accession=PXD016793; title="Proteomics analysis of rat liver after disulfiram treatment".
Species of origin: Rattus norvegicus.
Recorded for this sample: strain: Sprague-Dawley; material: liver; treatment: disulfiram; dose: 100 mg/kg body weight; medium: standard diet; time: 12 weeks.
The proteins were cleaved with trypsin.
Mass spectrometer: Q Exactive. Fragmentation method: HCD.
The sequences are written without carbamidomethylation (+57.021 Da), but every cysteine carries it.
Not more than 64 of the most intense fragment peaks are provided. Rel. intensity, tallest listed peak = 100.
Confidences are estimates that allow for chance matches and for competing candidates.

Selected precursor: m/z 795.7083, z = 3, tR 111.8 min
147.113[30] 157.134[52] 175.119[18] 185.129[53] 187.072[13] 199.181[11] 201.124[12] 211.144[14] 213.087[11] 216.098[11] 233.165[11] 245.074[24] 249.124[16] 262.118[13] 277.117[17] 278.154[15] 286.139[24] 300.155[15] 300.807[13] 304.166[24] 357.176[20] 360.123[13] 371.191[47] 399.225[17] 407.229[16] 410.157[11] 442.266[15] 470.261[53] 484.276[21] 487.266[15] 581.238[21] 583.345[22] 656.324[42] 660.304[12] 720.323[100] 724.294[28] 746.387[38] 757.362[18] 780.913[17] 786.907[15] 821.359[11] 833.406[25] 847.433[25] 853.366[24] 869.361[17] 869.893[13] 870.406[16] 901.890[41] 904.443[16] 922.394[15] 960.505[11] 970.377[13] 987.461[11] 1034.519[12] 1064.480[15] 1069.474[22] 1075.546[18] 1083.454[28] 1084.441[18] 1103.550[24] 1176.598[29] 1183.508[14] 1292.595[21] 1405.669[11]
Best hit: AIVDALPPPCESACALPM(+15.99)DVDK
Probability: 99%
Modified residues: oxidation on M18 | Formula: C101H165N25O35S3 | Monoisotopic mass: 2384.1062 Da | Matched intensity: 43% | Bond coverage: 10 of 21 | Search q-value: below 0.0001 | Precursor neutral mass: 2384.103 Da
Annotated peaks: 147.113 = y1+, 720.323 = y6+, 833.406 = y7+, 904.443 = y8+, 1064.480 = y9+, 853.366 = y15++, 901.890 = y16++, 185.129 = b2+, 399.225 = b4+, 470.261 = b5+, 583.345 = b6+, 656.324 = y6-CH4SO+, 869.893 = y16-CH4SO++, 157.134 = a2+, 442.266 = a5+, 286.139 = int. VDA, 300.155 = int. DAL, 360.123 = int. PM(+15.99)D, 581.238 = int. PPPCE